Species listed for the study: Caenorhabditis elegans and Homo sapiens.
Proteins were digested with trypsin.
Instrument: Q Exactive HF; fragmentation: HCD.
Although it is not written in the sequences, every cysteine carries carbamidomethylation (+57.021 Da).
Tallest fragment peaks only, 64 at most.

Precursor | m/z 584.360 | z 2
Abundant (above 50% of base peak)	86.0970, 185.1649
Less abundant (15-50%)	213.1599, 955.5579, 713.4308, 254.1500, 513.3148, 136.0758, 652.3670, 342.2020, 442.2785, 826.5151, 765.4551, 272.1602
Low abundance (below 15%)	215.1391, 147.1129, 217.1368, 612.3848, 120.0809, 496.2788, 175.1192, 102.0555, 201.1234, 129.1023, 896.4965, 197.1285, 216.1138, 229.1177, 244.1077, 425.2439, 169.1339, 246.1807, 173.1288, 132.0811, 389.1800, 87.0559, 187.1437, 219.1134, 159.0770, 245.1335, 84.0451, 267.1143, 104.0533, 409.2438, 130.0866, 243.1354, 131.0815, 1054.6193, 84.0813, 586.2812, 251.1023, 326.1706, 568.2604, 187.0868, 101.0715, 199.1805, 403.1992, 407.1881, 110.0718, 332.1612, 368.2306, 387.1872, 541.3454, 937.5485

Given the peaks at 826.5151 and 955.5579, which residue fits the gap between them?
The match is glutamate (E): gap 129.0428, residue mass 129.0426.

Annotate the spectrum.
immonium L/I: 86.10
a2: 185.16
b2: 213.16
y9: 955.56
y7: 713.43
TVA-H2O internal: 254.15
y5: 513.31
b3: 342.20
y4: 442.28
y8: 826.52
b8-H2O: 765.46
TVA internal: 272.16
IT internal: 215.14
y6: 612.38
y1: 175.12
immonium E: 102.06
TV internal: 201.12
IT-H2O internal: 197.13
VE internal: 229.12
TV-CO internal: 173.13
IT-CO internal: 187.14
immonium E-H2O: 84.05
EI internal: 243.14
y10: 1054.62
y3-NH3: 368.23
y9-H2O: 937.55

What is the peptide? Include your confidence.
IVEITVAGPLR (confidence 99%)

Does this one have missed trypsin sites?
No missed sites.

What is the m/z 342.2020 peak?
mz=342.2020; ion=b3; description=the first 3 residues (IVE), charge 1+